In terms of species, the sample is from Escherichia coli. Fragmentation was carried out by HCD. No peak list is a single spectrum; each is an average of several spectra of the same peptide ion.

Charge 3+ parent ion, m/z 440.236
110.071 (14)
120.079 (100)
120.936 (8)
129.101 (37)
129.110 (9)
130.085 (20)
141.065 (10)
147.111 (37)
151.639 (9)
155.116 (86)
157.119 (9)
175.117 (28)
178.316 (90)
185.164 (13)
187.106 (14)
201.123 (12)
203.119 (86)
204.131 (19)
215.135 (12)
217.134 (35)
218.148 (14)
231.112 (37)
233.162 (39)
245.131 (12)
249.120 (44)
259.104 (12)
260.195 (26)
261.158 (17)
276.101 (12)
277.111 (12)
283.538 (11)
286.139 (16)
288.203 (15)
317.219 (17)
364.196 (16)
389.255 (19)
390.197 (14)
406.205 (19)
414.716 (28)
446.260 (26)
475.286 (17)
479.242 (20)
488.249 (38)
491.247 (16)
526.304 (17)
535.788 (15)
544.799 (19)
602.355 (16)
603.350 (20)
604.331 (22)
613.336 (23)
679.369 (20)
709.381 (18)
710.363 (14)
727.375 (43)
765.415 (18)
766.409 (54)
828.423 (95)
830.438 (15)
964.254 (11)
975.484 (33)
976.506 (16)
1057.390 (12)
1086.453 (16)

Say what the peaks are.
y_1+ 175.117 | y_2+ 288.203 | y_4+ 526.304 | y_5+ 613.336 | y_6+ 727.375 | y_6++ 364.196 | y_7+ 828.423 | y_7++ 414.716 | y_8+ 975.484 | y_8++ 488.249 | b_2+ 231.112 | y_7-NH3++ 406.205 | y_8-H2O++ 479.242 | y_9-H2O++ 535.788 | a_2+ 203.119 | TI internal 215.135 | ML-CO internal 217.134 | LF-CO internal 233.162 | ML internal 245.131 | FT internal 249.120 | LF internal 261.158 | imm H 110.071 | imm F 120.079 | imm R 129.110

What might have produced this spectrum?
VMLFTNSHTIR
ID confidence: 99%
Could also be: none

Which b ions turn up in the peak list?
b2.